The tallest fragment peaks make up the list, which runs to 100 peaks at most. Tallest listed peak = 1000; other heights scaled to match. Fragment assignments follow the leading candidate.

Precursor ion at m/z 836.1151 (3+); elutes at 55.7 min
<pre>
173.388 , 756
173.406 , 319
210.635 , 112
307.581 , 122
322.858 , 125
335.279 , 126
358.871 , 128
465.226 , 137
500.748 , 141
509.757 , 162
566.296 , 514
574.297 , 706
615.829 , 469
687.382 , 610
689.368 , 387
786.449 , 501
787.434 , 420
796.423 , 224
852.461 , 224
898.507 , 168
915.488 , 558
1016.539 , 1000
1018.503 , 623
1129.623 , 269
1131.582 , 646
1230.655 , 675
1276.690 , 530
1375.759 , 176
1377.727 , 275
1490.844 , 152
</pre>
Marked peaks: [(465.226, "b9-H2O++"), (500.748, "b10-H2O++"), (509.757, "b10++"), (566.296, "b11++"), (574.297, "y5"), (615.829, "b12++"), (687.382, "y6"), (689.368, "b13++"), (786.449, "y7"), (787.434, "b15-H2O++"), (796.423, "b15++"), (915.488, "y8"), (1016.539, "y9"), (1018.503, "b10"), (1129.623, "y10"), (1131.582, "b11"), (1230.655, "b12"), (1276.690, "y11"), (1375.759, "y12"), (1377.727, "b13")]
Sequence: RFGLEGAESAIVFLTEVLNEGVR 90%
Modifications: none
Chemical formula: C112H180N30O35
Theoretical neutral mass: 2505.3227 Da
Mass error: +0.3 ppm
Share of listed intensity explained: 80%
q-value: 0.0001
Neutral mass: 2505.323 Da
Stretches of unproven order: R1-A10, N19-R23

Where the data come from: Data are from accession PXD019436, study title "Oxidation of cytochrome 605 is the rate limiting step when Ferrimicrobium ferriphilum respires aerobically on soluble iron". The analysed material came from Ferrimicrobium acidiphilum DSM 19497. The sample was digested using trypsin. Run on Orbitrap Fusion, fragmented with HCD.